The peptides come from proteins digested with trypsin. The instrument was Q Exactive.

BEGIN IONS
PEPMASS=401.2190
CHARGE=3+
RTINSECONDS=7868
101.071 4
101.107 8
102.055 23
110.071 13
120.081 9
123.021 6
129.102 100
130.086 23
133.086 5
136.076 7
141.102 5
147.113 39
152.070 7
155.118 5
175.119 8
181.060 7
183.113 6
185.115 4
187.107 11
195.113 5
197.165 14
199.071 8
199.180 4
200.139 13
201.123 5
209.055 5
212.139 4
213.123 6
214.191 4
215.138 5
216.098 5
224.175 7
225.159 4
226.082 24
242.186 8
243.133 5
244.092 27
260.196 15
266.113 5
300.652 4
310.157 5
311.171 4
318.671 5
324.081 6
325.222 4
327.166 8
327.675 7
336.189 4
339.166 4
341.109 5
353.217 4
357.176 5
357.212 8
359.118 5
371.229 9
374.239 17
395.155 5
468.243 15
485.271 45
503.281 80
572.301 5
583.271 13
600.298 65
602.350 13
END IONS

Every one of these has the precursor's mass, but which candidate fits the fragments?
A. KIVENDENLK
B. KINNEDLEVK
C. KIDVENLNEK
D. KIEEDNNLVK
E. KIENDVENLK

E, peptide KIENDVENLK. Series b and y, matched ions: 5 for A, 2 for B, 4 for C, 3 for D and 10 for E.

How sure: near certain, 99%
Fragment matches: {"y1-H2O": 129.102, "y4": 503.281, "b5": 600.298, "b4": 485.271, "y1": 147.113, "internal EN": 244.092, "internal EN-H2O": 226.082, "y1-NH3": 130.086, "imm E": 102.055, "y3": 374.239, "y2": 260.196, "b4-NH3": 468.243, "b5-NH3": 583.271, "y5": 602.350, "b3": 371.229, "b2": 242.186, "y3-NH3": 357.212, "a1": 101.107, "b2-H2O": 224.175, "internal IE": 243.133, "internal END-H2O": 341.109, "internal IE-CO": 215.138, "internal IEN": 357.176, "internal END": 359.118, "a5": 572.301, "internal EN-CO": 216.098, "b3-H2O": 353.217, "a2": 214.191, "internal IEN-H2O": 339.166, "b5++": 300.652, "b2-NH3": 225.159}